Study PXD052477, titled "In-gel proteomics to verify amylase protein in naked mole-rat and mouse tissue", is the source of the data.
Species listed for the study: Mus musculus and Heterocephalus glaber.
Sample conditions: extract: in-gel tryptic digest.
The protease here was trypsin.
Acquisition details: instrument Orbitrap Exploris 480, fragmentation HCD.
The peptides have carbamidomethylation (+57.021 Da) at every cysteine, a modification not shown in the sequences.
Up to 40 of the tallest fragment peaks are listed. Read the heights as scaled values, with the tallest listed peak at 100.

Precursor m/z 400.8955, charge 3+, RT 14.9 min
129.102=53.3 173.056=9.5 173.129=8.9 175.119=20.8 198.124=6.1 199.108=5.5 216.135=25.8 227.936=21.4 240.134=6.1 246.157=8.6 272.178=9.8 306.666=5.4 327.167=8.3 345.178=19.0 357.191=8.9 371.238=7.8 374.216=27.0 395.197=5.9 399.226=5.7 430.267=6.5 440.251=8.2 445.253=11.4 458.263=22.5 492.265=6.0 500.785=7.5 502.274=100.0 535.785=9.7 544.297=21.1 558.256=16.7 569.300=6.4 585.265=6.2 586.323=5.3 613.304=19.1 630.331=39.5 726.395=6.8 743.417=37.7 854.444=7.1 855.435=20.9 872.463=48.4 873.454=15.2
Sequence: LSKELQGAQAR (secure)
Modifications: none
Elemental formula: C50H89N17O17
Monoisotopic mass: 1199.6622 Da
Precursor error: +2.0 ppm
Matched intensity: 74%
Bond coverage: 10 of 10
Species: Heterocephalus glaber
Precursor neutral mass: 1199.665 Da
Peak identities:
129.102=53.3(unknown) 173.056=9.5(unknown) 173.129=8.9(a2) 175.119=20.8(y1) 198.124=6.1(int SK-H2O) 199.108=5.5(unknown) 216.135=25.8(int SK) 227.936=21.4(unknown) 240.134=6.1(unknown) 246.157=8.6(y2) 272.178=9.8(unknown) 306.666=5.4(unknown) 327.167=8.3(int SKE-H2O) 345.178=19.0(int SKE) 357.191=8.9(y3-NH3) 371.238=7.8(unknown) 374.216=27.0(y3) 395.197=5.9(unknown) 399.226=5.7(unknown) 430.267=6.5(a4) 440.251=8.2(b4-H2O) 445.253=11.4(y4) 458.263=22.5(b4) 492.265=6.0(y9-NH3 2+) 500.785=7.5(y9 2+) 502.274=100.0(y5) 535.785=9.7(y10-NH3 2+) 544.297=21.1(y10 2+) 558.256=16.7(unknown) 569.300=6.4(unknown) 585.265=6.2(unknown) 586.323=5.3(unknown) 613.304=19.1(y6-NH3) 630.331=39.5(y6) 726.395=6.8(y7-NH3) 743.417=37.7(y7) 854.444=7.1(y8-H2O) 855.435=20.9(y8-NH3) 872.463=48.4(y8) 873.454=15.2(unknown)